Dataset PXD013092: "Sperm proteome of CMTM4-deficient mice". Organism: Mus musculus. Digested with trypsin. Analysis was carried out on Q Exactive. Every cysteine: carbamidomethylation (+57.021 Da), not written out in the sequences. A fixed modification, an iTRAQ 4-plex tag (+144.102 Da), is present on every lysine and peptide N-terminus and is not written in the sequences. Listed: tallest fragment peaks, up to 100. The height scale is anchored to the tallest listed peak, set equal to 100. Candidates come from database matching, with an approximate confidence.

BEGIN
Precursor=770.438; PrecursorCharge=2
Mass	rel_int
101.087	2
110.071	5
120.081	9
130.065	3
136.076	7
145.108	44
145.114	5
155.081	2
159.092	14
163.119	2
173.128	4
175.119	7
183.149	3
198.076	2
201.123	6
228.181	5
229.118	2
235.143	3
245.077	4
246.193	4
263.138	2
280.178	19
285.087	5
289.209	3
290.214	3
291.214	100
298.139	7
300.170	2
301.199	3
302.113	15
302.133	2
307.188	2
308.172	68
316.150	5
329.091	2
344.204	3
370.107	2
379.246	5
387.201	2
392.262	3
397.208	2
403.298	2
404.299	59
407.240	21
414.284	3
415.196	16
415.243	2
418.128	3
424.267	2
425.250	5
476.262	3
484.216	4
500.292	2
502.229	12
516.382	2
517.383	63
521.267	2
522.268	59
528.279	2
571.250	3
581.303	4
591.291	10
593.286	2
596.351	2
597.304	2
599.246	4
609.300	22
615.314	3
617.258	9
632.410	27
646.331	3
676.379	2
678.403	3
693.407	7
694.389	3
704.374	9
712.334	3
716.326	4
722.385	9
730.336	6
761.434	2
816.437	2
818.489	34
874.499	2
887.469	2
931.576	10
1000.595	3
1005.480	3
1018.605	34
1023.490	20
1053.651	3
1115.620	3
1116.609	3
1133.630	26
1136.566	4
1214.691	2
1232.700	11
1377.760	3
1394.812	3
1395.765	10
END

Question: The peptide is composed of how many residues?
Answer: It has 10 residues.

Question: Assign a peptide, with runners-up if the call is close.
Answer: YVN[+0.9840]SIWDLLK
Conf.: 0.99

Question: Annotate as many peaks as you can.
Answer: {"y(1) +K": 291.21, "y(2) +L": 404.30, "y(3) +L": 517.38, "y(4) +D": 632.41, "y(5) +W": 818.49, "y(6) +I": 931.58, "y(7) +S": 1018.61, "y(8) +N[+0.9840]": 1133.63, "y(9) +V": 1232.70, "b(1) +Y": 308.17, "b(2) +V": 407.24, "b(3) +N[+0.9840]": 522.27, "b(4) +S": 609.30, "b(5) +I": 722.39, "b(7) +WD": 1023.49, "b(8) +L": 1136.57, "y(7)-H2O": 1000.60, "y(8)-H2O": 1115.62, "y(8)-NH3": 1116.61, "y(9)-H2O": 1214.69, "b(4)-H2O": 591.29, "b(5)-H2O": 704.37, "b(7)-H2O": 1005.48, "a(1)": 280.18, "a(2)": 379.25, "a(4)": 581.30, "a(5)": 694.39, "precursor-H2O++": 761.43, "SI-CO internal": 173.13, "SI internal": 201.12, "DL internal": 229.12, "N[+0.9840]SI-H2O internal": 298.14, "IW internal": 300.17, "WD internal": 302.11, "VN[+0.9840]S internal": 302.13, "N[+0.9840]SI internal": 316.15, "SIW internal": 387.20, "IWD internal": 415.20, "N[+0.9840]SIW internal": 502.23, "IWDL internal": 528.28, "Imm-Y": 136.08, "Imm-W": 159.09, "whole tag": 145.11}

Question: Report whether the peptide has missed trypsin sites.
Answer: Zero.

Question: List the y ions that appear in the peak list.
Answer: y1, y2, y3, y4, y5, y6, y7, y8 and y9.